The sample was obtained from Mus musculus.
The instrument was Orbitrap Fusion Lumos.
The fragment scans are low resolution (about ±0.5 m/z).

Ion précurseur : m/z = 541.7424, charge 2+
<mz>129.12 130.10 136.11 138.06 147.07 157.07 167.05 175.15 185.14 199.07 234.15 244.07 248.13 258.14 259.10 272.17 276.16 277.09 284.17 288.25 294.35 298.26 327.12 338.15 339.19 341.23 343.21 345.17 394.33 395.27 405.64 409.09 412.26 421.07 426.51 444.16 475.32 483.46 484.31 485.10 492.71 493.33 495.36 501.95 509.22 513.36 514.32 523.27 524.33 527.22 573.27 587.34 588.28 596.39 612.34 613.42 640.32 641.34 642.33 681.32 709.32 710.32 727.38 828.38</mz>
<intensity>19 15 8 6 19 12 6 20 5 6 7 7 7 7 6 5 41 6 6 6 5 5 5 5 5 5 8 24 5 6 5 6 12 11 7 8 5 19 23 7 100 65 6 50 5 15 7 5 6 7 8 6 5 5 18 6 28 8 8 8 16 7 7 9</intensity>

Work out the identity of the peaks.
175.15: y1, 276.16: y2, 573.27: y5, 343.21: b2, 157.07: y1-H2O, 258.14: y2-H2O, 484.31: y4-H2O, 828.38: y7-H3PO4, 412.26: b3-H3PO4, 709.32: b6-H3PO4, 129.12: a1, 492.71: p-H3PO4(2+), 710.32: b6-H3PO4 M+1

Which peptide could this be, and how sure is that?
RWS(ph)APETR
Confidence: near certain, 99%

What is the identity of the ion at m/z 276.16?
For m/z 276.16, the assignment is y2: the last 2 residues (TR), charge 1+.

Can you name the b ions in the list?
b2.

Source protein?
Ataxin-1 (Atxn1, P54254), residues 749 to 756.